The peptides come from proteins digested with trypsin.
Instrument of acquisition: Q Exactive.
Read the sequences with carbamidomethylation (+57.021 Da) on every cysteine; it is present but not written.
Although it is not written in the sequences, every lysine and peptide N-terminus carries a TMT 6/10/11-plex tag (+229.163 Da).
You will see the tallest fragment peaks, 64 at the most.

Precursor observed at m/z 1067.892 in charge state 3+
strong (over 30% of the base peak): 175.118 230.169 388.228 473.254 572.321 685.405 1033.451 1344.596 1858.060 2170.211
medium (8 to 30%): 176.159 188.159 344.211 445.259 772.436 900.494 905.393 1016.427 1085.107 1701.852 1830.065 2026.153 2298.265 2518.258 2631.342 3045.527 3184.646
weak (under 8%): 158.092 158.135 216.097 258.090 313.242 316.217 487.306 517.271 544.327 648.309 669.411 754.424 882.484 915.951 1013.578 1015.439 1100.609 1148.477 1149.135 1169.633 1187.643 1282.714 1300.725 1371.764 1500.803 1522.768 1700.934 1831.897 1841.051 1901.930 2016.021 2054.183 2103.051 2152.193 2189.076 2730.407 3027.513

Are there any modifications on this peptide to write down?
No modifications to list.

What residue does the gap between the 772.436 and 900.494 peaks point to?
The gap is 128.058, which matches glutamine (Q), residue mass 128.059.

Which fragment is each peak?
y1 +R at 175.118; y4 +GGV at 388.228; y5 +E at 517.271; y6 +M at 648.309; y8 +PC at 905.393; y9 +Q at 1033.451; y10 +D at 1148.477; y12 +PV at 1344.596; y13 +K at 1701.852; y14^2 +E at 915.951; y15 +A at 1901.930; y18 +SSL at 2189.076; b1 +N at 344.211; b2 +E at 473.254; b3 +V at 572.321; b4 +L at 685.405; b5 +S at 772.436; b6 +Q at 900.494; b7 +L at 1013.578; b8 +S at 1100.609; b9 +S at 1187.643; b10 +L at 1300.725; b11 +A at 1371.764; b12 +E at 1500.803; b13 +K at 1858.060; b15 +PV at 2054.183; b16^2 +D at 1085.107; b17^2 +Q at 1149.135; b24 at 3027.513; y1-17 at 158.092; y9-18 at 1015.439; y9-17 at 1016.427; b5-18 at 754.424; b6-18 at 882.484; b9-18 at 1169.633; b10-18 at 1282.714; b16-17 at 2152.193; a1 at 316.217; a2 at 445.259; a3 at 544.327; a13 at 1830.065; internal-SQ at 216.097; internal-PC at 258.090; internal-EK at 487.306; internal-KPVD at 669.411; tag ion at 230.169

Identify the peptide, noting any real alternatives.
NEVLSQLSSLAEKPVDQPCMEGGVR, probability 0.99

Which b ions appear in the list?
b1, b2, b3, b4, b5, b6, b7, b8, b9, b10, b11, b12, b13, b15, b16, b17 and b24.

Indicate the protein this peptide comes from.
TLDc domain-containing protein (NEMVEDRAFT_v1g221736, A7T3A5), residues 93 to 117.

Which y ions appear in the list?
y1, y4, y5, y6, y8, y9, y10, y12, y13, y14, y15 and y18.